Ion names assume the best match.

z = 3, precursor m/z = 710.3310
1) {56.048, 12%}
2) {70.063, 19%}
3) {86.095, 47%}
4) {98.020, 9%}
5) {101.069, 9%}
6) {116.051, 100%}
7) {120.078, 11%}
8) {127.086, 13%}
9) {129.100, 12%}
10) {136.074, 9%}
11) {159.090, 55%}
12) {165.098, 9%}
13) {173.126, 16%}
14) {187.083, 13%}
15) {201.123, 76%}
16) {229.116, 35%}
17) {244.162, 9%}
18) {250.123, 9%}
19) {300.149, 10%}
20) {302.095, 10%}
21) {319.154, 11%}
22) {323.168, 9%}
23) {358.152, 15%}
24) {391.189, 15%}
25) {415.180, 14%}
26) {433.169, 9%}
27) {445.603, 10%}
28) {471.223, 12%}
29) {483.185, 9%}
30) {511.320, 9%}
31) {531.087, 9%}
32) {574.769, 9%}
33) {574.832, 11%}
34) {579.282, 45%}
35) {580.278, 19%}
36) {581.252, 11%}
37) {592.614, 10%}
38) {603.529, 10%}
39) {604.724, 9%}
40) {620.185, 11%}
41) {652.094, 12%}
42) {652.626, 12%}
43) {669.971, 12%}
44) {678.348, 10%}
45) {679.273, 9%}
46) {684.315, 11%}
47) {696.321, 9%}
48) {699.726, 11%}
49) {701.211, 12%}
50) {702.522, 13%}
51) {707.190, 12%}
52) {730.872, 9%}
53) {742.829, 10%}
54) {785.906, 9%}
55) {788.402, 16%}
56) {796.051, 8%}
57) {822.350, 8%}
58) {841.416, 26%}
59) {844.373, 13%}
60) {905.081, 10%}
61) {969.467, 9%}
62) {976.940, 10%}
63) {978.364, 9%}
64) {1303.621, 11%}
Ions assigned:
* 70.063 = immonium P
* 86.095 = immonium L/I
* 136.074 = immonium Y
* 159.090 = immonium W
* 201.123 = a2
* 229.116 = b2
* 415.180 = b4
* 579.282 = y5
* 678.348 = y6
* 696.321 = b7-H2O
* 841.416 = y7
* 969.467 = y8
Assignment: DLADADIEMWQYVPYGDK
Match probability: 90%
Theoretical neutral mass: 2127.9459 Da | Share of listed intensity explained: 35% | Backbone bonds with an ion: 6 of 17 | Protein match: proline dehydrogenase (yusM, I3R3V4) | Location: 236-253 | Species: Haloferax mediterranei | Observed mass: 2127.971 Da | Residues the ladder does not order: D1-L2, A3-D4, A5-W10, P14-K18

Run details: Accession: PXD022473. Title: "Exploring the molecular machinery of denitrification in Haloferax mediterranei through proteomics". The material is from Haloferax mediterranei ATCC 33500. Sample details: strain: R-4 (ATCC 33500); material: membrane fraction (detergent micelles); genotype: wild type; treatment: anaerobic with 50 mM nitrate (denitrifying); time: 6 days anaerobic incubation; medium: 20% salt water with 0.5% yeast extract; extract: Triton X-100 solubilised membrane proteins; method: reversed-phase peptide LC, positive ESI QTOF, Auto MS/MS. Proteolysis was carried out with trypsin. Tandem mass spectra were obtained by CID.